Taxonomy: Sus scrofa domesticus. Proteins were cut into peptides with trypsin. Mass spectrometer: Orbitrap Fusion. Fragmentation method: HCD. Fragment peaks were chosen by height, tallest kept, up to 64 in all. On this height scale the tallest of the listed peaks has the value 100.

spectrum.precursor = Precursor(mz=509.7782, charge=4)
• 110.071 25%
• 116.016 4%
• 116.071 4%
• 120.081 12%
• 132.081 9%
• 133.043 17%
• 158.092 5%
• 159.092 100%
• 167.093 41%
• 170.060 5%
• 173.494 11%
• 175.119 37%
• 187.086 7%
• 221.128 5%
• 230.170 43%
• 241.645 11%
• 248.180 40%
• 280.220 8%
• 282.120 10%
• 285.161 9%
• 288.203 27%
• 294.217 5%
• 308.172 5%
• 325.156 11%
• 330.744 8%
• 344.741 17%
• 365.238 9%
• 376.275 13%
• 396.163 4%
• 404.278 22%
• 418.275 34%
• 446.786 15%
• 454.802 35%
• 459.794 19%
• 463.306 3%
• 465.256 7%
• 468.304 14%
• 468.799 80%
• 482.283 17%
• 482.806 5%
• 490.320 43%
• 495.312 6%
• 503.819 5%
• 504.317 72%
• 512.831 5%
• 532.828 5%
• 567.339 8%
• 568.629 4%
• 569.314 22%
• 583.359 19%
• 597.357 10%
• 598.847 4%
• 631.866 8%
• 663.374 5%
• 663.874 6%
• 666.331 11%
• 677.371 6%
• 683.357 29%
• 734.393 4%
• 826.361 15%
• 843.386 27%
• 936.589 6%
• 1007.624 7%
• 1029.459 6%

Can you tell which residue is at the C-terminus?
Arginine, symbol R.

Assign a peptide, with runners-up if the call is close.
  (+229.16)-K(+229.16)TFTAWC(+57.02)NSH(+57.02)LR, probability 90%

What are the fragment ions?
imm(H) (110.071), imm(F) (120.081), imm(C(cam)) (133.043), y1-NH3+ (158.092), imm(W) (159.092), y1+ (175.119), tag ion (230.170), y3++ (241.645), internal SH(+57.02) (282.120), y4++ (285.161), y2+ (288.203), b1++ (294.217), internal H(+57.02)L (308.172), b2++ (344.741), internal NSH(+57.02) (396.163), b3++ (418.275), b4-H2O++ (459.794), y3-NH3+ (465.256), b4++ (468.799), y3+ (482.283), b5-H2O++ (495.312), b5++ (504.317), y4+ (569.314), b6++ (597.357), y5-NH3+ (666.331), b7++ (677.371), y5+ (683.357), b8++ (734.393), y6-NH3+ (826.361), y6+ (843.386), b4+ (936.589), b5+ (1007.624), y7+ (1029.459)

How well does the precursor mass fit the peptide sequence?
Referenced to the computed m/z of 509.7780, the error is +0.5 ppm.

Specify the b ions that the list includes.
b1, b2, b3, b4, b5, b6, b7 and b8.

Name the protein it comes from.
Actinin, alpha 4 (ACTN4, A0A0B8S0C5), residues 54 to 65.

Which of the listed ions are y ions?
y1, y2, y3, y4, y5, y6 and y7.